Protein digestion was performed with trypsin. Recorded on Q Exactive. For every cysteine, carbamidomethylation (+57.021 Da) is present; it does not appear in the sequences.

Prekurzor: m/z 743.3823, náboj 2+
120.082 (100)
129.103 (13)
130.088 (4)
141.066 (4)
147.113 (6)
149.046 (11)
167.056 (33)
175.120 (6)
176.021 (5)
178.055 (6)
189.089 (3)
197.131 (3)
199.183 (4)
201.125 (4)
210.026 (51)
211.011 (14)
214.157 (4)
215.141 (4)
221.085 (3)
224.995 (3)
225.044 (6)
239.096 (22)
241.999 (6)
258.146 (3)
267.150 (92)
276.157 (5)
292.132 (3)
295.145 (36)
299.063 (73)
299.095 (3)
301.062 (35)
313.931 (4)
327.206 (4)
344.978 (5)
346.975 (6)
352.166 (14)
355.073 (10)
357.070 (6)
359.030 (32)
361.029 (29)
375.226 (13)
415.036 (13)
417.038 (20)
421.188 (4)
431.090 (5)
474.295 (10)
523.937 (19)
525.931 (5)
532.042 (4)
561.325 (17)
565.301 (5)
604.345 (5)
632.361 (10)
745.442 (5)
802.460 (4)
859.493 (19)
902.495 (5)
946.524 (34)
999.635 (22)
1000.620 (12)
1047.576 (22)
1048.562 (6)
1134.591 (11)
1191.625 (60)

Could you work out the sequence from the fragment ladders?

The precursor has m/z 743.3823 and charge 2+, which gives a neutral mass of 1484.750 Da.

y-ion series, C-terminus onward, starting at 19.018 (water plus a proton):
y1 147.113: +128.095 = K
y2 276.157: +129.044 = E
y3 375.226: +99.069 = V
y4 474.295: +99.069 = V
y5 561.325: +87.030 = S
y6 632.361: +71.036 = A
y7 745.442: +113.081 = L/I
y8 802.460: +57.018 = G
y9 859.493: +57.033 = G
y10 946.524: +87.031 = S
y11 1047.576: +101.052 = T
y12 1134.591: +87.015 = S
y13 1191.625: +57.034 = G
Subtracting the last y ion from MH+: 294.13 = tentatively F + F

Start at 1.007 (a proton) and follow the b series from the N-terminus:
b2 295.145: +294.138 = tentatively F + F
b3 352.166: +57.021 = G

These singly charged ions give only part of the sequence: {294.138}GSTSGGLASVVEK. Leu and Ile weigh the same, so both are written L.

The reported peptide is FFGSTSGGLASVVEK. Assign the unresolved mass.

- FF: calculated 294.137, observed 294.138
Its calculated mass is 1484.751 Da, and the precursor gives 1484.750.

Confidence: very strong
Marked peaks:
- imm F, 120.08
- a2, 267.15
- y13, 1191.63
- b2, 295.15
- y10, 946.52
- y11, 1047.58
- y9, 859.49
- y5, 561.33
- b3, 352.17
- y1-18, 129.10
- y3, 375.23
- y12, 1134.59
- y6, 632.36
- y4, 474.30
- y1, 147.11
- y7, 745.44
- y2, 276.16
- y8, 802.46
- b4-18, 421.19
- y1-17, 130.09
- int(ST), 189.09
- int(FGS), 292.13
- y2-18, 258.15